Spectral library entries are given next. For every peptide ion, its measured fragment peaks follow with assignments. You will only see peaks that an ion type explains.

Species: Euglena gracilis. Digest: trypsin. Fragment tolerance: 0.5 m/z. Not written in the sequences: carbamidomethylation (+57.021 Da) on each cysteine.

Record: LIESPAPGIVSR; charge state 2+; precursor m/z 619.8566
227.1 7 b2
314.7 8 y6^2
361.2 9 y3
415.2 11 a4
442.2 7 y9^2
443.2 14 b4
531.3 6 y5
610.9 9 precursor-18^2
628.4 65 y6
629.4 21 y6 13C
699.4 17 y7
700.4 9 y7 13C
796.4 100 y8
797.4 60 y8 13C
883.5 53 y9
884.5 27 y9 13C
994.5 9 y10-18
1012.5 52 y10
Est. probability: 99%